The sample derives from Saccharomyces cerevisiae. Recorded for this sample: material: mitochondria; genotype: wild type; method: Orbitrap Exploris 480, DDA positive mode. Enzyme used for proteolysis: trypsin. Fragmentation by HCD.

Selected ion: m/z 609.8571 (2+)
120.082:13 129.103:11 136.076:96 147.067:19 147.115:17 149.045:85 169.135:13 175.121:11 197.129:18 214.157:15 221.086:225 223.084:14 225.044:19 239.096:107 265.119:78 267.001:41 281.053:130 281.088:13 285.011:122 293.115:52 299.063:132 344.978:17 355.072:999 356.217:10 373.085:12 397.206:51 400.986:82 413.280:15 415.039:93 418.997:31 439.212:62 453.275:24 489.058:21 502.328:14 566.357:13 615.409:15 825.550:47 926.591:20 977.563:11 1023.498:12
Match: YETPLIELLK
Assignment confidence: probable, 90%
Modified residues: none
Formula: C58H95N11O17
Calculated monoisotopic mass: 1217.6907 Da
Matched intensity: 13%
Taxon: Saccharomyces cerevisiae
Stretches of unproven order: Y1-E2, P4-L5, E7-L9
Peak assignments:
Y immonium	136.076
a2	265.119
b2	293.115
y7	825.550
y8	926.591
y1	147.115
y7^2	413.280
y5	615.409
y4	502.328
y1-18	129.103